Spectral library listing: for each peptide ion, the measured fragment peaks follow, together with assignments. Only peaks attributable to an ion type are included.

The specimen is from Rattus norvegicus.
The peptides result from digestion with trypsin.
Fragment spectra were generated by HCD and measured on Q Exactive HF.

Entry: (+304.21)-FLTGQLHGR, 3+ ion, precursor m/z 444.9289
120.081/32 [Imm-F]
158.093/17 [y1-NH3]
175.119/73 [y1]
185.104/13 [y3^2]
186.088/8 [internal GQ]
195.088/9 [internal HG]
232.141/25 [y2]
251.150/11 [internal LH]
305.215/45 [whole tag]
352.173/13 [y3-NH3]
369.200/36 [y3]
424.288/32 [a1]
452.283/100 [b1]
482.284/21 [y4]
537.372/6 [a2]
565.368/26 [b2]
593.315/6 [y5-NH3]
650.338/6 [y6-NH3]
666.416/8 [b3]
667.365/13 [y6]
723.437/6 [b4]
768.412/9 [y7]
Match probability: 0.99

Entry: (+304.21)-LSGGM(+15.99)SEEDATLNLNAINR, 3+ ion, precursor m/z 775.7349
158.093/15 [y1-NH3]
175.119/82 [y1]
200.139/12 [internal LN-CO]
228.134/35 [internal LN]
245.077/11 [internal ED]
272.135/31 [y2-NH3]
289.162/23 [y2]
299.171/21 [internal LNA]
305.214/34 [whole tag]
390.303/38 [a1]
402.246/18 [y3]
413.214/18 [internal NLNA]
418.298/98 [b1]
473.283/28 [y4]
505.331/36 [b2]
562.352/37 [b3]
570.299/14 [y5-NH3]
587.326/53 [y5]
619.374/26 [b4]
700.410/46 [y6]
797.426/19 [y7-NH3]
814.453/100 [y7]
927.537/54 [y8]
1028.585/45 [y9]
1099.622/28 [y10]
1214.649/17 [y11]
Match probability: 0.90

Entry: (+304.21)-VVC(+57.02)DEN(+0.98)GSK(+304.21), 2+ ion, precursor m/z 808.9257
245.076/4 [internal DE]
260.107/3 [internal VC(+57.02)]
276.064/4 [internal C(+57.02)D]
305.214/73 [whole tag]
375.132/4 [internal VC(+57.02)D]
376.288/53 [a1]
404.282/100 [b1]
451.319/40 [y1]
475.354/5 [a2]
503.351/23 [b2]
538.351/10 [y2]
595.373/46 [y3]
635.386/5 [a3]
663.382/5 [b3]
710.399/11 [y4]
778.409/21 [b4]
821.429/5 [y5-H2O]
839.441/12 [y5]
907.447/7 [b5]
954.465/6 [y6]
1022.477/26 [b6]
1079.496/4 [b7]
1096.487/3 [y7-H2O]
1114.495/7 [y7]
1213.568/16 [y8]
Match probability: 0.99

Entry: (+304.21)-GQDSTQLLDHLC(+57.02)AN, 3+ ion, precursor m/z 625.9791
187.072/30 [y2-NH3]
204.098/23 [y2]
305.215/60 [whole tag]
362.236/68 [b1]
366.177/70 [internal LDH]
462.300/12 [a2]
479.262/23 [internal LLDH]
490.295/63 [b2]
605.322/100 [b3]
674.344/23 [b4-H2O]
692.354/34 [b4]
775.392/21 [b5-H2O]
793.402/17 [b5]
921.461/26 [b6]
1034.544/10 [b7]
1262.656/19 [b9]
Match probability: 0.99